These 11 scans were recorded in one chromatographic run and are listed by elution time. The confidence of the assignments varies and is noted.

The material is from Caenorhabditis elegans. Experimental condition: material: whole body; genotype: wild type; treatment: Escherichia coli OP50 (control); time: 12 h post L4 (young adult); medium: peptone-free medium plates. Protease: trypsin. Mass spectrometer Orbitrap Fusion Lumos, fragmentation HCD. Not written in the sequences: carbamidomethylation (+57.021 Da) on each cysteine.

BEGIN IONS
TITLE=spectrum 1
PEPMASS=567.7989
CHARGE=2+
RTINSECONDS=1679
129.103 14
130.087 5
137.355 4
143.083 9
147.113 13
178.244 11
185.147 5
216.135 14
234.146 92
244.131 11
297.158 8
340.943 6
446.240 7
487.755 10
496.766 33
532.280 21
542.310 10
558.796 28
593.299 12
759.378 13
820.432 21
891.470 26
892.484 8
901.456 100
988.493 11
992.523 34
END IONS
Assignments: 129.103 = y1-H2O, 130.087 = y1-NH3, 143.083 = b2, 147.113 = y1, 216.135 = a3, 234.146 = y2, 244.131 = b3, 297.158 = b4-H2O, 446.240 = y8(2+), 487.755 = y9-H2O(2+), 496.766 = y9(2+), 532.280 = y10(2+), 542.310 = b6, 558.796 = prec-H2O(2+), 593.299 = y5, 820.432 = y7, 891.470 = y8, 901.456 = b9, 988.493 = b10, 992.523 = y9
Peptide call: AATAARPFDSK
Confidence: 0.99
Formula: C49H79N15O16; Calculated monoisotopic mass: 1133.5829 Da; Mass error: +0.3 ppm; Explained intensity: 91%; Cleavages seen: 7 of 10; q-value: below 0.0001; From protein: Myosin-3 (myo-3, P12844)

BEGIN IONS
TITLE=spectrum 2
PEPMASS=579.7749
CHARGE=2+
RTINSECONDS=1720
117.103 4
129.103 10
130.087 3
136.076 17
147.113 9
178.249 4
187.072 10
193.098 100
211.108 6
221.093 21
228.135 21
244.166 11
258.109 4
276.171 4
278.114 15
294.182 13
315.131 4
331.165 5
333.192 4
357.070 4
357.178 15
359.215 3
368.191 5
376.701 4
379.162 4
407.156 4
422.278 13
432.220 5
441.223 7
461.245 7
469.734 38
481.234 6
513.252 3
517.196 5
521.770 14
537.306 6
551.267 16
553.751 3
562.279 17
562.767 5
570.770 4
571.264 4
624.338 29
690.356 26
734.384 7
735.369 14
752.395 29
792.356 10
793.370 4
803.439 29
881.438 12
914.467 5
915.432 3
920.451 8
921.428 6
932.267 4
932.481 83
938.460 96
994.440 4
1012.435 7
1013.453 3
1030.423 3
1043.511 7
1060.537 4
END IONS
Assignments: 129.103 = y1-H2O, 130.087 = y1-NH3, 136.076 = immonium Y, 147.113 = y1, 187.072 = internal GE, 193.098 = a2, 221.093 = b2, 258.109 = internal EQ, 276.171 = y2-H2O, 278.114 = b3, 294.182 = y2, 315.131 = internal GEQ, 331.165 = internal SDK, 368.191 = y6-NH3(2+), 376.701 = y6(2+), 379.162 = a4, 407.156 = b4, 422.278 = y3, 432.220 = y7-H2O(2+), 441.223 = y7(2+), 469.734 = y8(2+), 537.306 = y4, 551.267 = y9(2+), 570.770 = prec-H2O(2+), 571.264 = prec-NH3(2+), 624.338 = y5, 734.384 = y6-H2O, 735.369 = y6-NH3, 752.395 = y6, 881.438 = y7, 920.451 = y8-H2O, 921.428 = y8-NH3, 938.460 = y8, 1012.435 = b9
Peptide call: GYGEQSDKFK
Confidence: 0.99
Formula: C51H75N13O18; Calculated monoisotopic mass: 1157.5353 Da; Mass error: -0.0 ppm; Explained intensity: 62%; Cleavages seen: 9 of 9; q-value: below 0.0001; From protein: Phosphoethanolamine N-methyltransferase 2 (pmt-2, Q22993)
Looks chimeric with: VQEIQTQSAR [z=2] - 228.135 = b2, 357.178 = b3, 461.245 = y4, 690.356 = y6, 803.439 = y7, 932.481 = y8, 1060.537 = y9

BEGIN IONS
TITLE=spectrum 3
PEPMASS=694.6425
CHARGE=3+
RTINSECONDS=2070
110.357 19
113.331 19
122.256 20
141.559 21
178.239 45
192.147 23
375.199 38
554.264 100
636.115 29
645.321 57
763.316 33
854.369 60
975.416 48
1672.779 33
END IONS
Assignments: 375.199 = y3, 554.264 = b9(2+), 763.316 = y7, 854.369 = b15(2+), 975.416 = y9
Peptide call: [Gln->pyro-Glu]-QRPREEQAEPDGTDDAER
Confidence: 0.60

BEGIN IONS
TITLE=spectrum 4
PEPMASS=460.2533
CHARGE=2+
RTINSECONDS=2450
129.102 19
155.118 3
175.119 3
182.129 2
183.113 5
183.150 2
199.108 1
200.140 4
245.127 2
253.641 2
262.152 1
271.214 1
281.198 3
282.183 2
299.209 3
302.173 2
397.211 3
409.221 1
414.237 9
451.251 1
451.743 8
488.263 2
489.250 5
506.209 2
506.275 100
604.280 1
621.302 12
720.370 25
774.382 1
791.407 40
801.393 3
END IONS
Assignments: 175.119 = y1, 182.129 = b2-H2O, 183.113 = b2-NH3, 199.108 = b4-NH3(2+), 200.140 = b2, 245.127 = y2-NH3, 253.641 = y4(2+), 262.152 = y2, 271.214 = a3, 281.198 = b3-H2O, 282.183 = b3-NH3, 299.209 = b3, 397.211 = b4-NH3, 409.221 = y3, 414.237 = b4, 451.251 = prec-H2O(2+), 451.743 = prec-NH3(2+), 488.263 = y4-H2O, 489.250 = y4-NH3, 506.275 = y4, 604.280 = y5-NH3, 621.302 = y5, 720.370 = y6, 774.382 = y7-NH3, 791.407 = y7
Peptide call: KAVDPFSR
Confidence: 0.99
Formula: C41H66N12O12; Calculated monoisotopic mass: 918.4923 Da; Mass error: -0.3 ppm; Explained intensity: 88%; Cleavages seen: 7 of 7; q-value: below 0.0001; From protein: Small ribosomal subunit protein eS1 (rps-3A, P48154)

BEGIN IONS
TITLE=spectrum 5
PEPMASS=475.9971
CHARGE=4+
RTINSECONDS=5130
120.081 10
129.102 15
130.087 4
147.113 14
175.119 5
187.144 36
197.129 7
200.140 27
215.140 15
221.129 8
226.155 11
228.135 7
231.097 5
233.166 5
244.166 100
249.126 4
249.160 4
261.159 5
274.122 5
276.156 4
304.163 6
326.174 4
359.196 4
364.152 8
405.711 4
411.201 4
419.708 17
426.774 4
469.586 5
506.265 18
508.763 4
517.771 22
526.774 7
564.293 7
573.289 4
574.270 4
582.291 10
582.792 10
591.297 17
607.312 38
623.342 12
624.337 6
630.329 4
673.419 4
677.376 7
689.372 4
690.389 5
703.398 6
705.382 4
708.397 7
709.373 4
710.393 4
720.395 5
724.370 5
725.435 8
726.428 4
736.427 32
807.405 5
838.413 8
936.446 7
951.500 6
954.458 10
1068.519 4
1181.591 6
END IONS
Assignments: 120.081 = immonium F, 129.102 = y1-H2O, 130.087 = y1-NH3, 147.113 = y1, 187.144 = internal IT-CO, 197.129 = internal IT-H2O, 200.140 = a2, 215.140 = internal IT, 221.129 = internal TF-CO, 226.155 = y2-H2O, 228.135 = b2, 231.097 = internal TE, 244.166 = y2, 249.126 = internal TF, 304.163 = y5(2+), 359.196 = y3, 364.152 = internal TFD, 411.201 = b7-NH3(2+), 419.708 = b7(2+), 506.265 = y4, 517.771 = b9-H2O(2+), 526.774 = b9(2+), 582.291 = b10-H2O(2+), 582.792 = b10-NH3(2+), 591.297 = b10(2+), 607.312 = y5, 709.373 = b6, 720.395 = y6, 838.413 = b7, 951.500 = b8, 1181.591 = b10
Peptide call: NIKDHTEITEITFDPK
Confidence: 0.99
Formula: C84H133N21O29; Calculated monoisotopic mass: 1899.9578 Da; Mass error: +0.8 ppm; Explained intensity: 69%; Cleavages seen: 11 of 15; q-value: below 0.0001; From protein: peptide-methionine (S)-S-oxide reductase (msra-1, O02089)

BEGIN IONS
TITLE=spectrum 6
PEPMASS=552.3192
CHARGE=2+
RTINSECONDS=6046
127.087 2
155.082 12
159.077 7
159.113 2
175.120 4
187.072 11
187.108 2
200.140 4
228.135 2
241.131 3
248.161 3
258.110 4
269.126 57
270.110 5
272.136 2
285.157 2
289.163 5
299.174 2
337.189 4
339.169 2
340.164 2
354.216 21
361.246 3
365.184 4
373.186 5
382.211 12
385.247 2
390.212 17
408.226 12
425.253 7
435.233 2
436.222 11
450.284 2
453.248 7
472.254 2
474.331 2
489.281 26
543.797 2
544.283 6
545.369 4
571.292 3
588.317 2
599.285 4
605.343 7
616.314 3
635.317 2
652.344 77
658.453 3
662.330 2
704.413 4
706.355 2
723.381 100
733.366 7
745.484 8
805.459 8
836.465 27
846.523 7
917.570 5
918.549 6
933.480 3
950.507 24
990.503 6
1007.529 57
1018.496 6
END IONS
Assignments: 159.077 = a2, 187.072 = b2, 248.161 = y2, 258.110 = b3, 361.246 = y3, 450.284 = y9-H2O(2+), 474.331 = y4, 545.369 = y5, 658.453 = y6, 745.484 = y7, 917.570 = y9
Peptide call: DAATSLAIITK
Confidence: 0.90
Formula: C48H86N12O17; Calculated monoisotopic mass: 1102.6234 Da; Mass error: +0.4 ppm; Explained intensity: 8%; Cleavages seen: 8 of 10; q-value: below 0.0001; From protein: DAF-16/FOXO Controlled, germline Tumor affecting (dct-16, Q9XX57)

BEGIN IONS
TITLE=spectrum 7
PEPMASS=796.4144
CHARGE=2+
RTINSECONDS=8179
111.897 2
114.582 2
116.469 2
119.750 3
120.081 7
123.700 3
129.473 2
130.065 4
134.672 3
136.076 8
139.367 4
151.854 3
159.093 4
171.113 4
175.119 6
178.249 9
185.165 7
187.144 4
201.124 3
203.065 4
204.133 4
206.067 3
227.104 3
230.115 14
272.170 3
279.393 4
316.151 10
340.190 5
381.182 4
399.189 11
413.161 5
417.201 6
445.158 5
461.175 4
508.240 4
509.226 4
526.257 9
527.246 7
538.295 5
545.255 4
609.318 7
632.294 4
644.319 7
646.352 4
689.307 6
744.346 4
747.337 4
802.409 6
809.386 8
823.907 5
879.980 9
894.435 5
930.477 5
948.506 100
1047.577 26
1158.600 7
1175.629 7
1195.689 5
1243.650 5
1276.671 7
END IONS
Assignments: 136.076 = immonium Y, 203.065 = b2, 227.104 = internal PE, 230.115 = internal TQ, 316.151 = b3, 399.189 = b4-H2O, 417.201 = b4, 527.246 = b5-H2O, 538.295 = y4, 545.255 = b5, 609.318 = y5, 644.319 = b6, 930.477 = y8-H2O, 948.506 = y8, 1047.577 = y9, 1158.600 = y10-NH3, 1175.629 = y10, 1276.671 = y11
Peptide call: SDLTQVPELADYLK
Confidence: 0.99
Formula: C71H114N16O25; Calculated monoisotopic mass: 1590.8141 Da; Mass error: +0.1 ppm; Explained intensity: 55%; Cleavages seen: 7 of 13; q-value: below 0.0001; From protein: Protein unc-112 (unc-112, Q18685)

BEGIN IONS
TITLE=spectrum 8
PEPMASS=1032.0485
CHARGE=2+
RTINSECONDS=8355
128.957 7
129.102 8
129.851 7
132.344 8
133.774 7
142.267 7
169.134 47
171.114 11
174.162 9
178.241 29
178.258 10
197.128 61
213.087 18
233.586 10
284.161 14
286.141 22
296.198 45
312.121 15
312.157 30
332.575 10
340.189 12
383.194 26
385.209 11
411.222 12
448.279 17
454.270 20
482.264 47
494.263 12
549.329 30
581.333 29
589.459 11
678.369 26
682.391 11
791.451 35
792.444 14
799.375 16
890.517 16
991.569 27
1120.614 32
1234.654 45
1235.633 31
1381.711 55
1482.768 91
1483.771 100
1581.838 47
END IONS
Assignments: 129.102 = y1-H2O, 169.134 = internal PV-CO, 171.114 = b2, 197.128 = internal PV, 213.087 = internal DP, 286.141 = b3, 296.198 = internal PVV, 312.157 = internal DPV, 383.194 = b4, 411.222 = internal DPVV, 448.279 = y4, 454.270 = a5, 482.264 = b5, 549.329 = y5, 581.333 = b6, 678.369 = y6, 791.451 = y7, 890.517 = y8, 991.569 = y9, 1120.614 = y10, 1234.654 = y11, 1381.711 = y12, 1482.768 = y13, 1483.771 = y13 M+1, 1581.838 = y14
Peptide call: VADPVVTFNETVIETSTLK
Confidence: 0.99
Formula: C92H151N21O32; Calculated monoisotopic mass: 2062.0834 Da; Mass error: -0.5 ppm; Explained intensity: 78%; Cleavages seen: 14 of 18; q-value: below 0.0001

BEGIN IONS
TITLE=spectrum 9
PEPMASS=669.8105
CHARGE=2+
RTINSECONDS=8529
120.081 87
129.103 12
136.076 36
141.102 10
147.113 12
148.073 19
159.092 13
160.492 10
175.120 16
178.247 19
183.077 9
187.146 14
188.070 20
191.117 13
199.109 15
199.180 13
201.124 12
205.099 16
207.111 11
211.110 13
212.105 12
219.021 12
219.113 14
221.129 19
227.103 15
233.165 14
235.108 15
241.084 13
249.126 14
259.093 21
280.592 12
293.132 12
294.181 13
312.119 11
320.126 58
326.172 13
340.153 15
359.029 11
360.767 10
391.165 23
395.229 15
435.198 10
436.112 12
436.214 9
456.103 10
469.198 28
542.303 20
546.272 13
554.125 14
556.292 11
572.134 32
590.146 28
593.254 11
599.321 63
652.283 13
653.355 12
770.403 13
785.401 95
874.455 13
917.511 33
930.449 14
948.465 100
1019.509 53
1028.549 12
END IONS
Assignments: 120.081 = immonium F, 129.103 = y1-H2O, 136.076 = immonium Y, 147.113 = y1, 159.092 = immonium W, 191.117 = internal FA-CO, 205.099 = internal GF, 219.113 = internal FA, 221.129 = internal FT-CO, 235.108 = internal AY, 249.126 = internal FT, 294.181 = y2, 320.126 = b3, 391.165 = b4, 395.229 = y3, 542.303 = y4, 599.321 = y5, 785.401 = y6, 930.449 = y7-H2O, 948.465 = y7, 1019.509 = y8
Peptide call: GDFAYWGFTFK
Confidence: 0.99
Formula: C68H83N13O16; Calculated monoisotopic mass: 1337.6081 Da; Mass error: -1.2 ppm; Explained intensity: 53%; Cleavages seen: 8 of 10; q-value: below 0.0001; From protein: Glycoside hydrolase family 31 N-terminal domain-containing protein (aagr-4, O17352)

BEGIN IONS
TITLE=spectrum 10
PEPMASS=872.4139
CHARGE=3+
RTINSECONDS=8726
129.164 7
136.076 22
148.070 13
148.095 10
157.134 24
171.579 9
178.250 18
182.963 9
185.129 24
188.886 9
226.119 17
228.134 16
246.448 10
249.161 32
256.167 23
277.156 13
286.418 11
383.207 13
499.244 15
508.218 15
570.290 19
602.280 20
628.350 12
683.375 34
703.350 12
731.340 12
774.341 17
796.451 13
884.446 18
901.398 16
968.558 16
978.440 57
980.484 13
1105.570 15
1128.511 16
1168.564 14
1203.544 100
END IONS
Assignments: 157.134 = a2, 185.129 = b2, 226.119 = internal PQ, 228.134 = y3-H2O, 256.167 = b3, 383.207 = y4, 570.290 = b6, 602.280 = y11(2+), 683.375 = b7, 774.341 = y7, 796.451 = b8, 901.398 = y16-H2O(2+), 978.440 = y9, 1203.544 = y11
Peptide call: AIAAQDLIQEEETPQGFFEDHGLG
Confidence: 0.90
Formula: C115H171N29O41; Calculated monoisotopic mass: 2614.2187 Da; Mass error: +0.4 ppm; Explained intensity: 55%; Cleavages seen: 9 of 23; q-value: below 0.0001; From protein: AP complex subunit sigma (aps-1, O16369)

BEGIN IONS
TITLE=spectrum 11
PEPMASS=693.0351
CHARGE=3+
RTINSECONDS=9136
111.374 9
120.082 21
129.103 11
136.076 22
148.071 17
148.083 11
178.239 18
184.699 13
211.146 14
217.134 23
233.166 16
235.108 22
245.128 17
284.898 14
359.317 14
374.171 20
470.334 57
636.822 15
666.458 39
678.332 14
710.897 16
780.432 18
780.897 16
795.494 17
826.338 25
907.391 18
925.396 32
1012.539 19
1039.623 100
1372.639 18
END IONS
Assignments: 120.082 = immonium F, 129.103 = y1-H2O, 136.076 = immonium Y, 211.146 = internal LP, 217.134 = internal PF-CO, 245.128 = internal PF, 374.171 = internal PFE, 470.334 = y4, 666.458 = y6, 795.494 = y7, 826.338 = b7, 907.391 = b8-H2O, 925.396 = b8, 1039.623 = y9
Peptide call: YGLTDEM[Oxidation]VLPFEPVPIIK
Confidence: 0.90
Formula: C98H153N19O28S; Calculated monoisotopic mass: 2076.0853 Da; Mass error: -0.9 ppm; Explained intensity: 62%; Cleavages seen: 6 of 17; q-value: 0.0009; From protein: Leucine--tRNA ligase (lars-1, Q09996)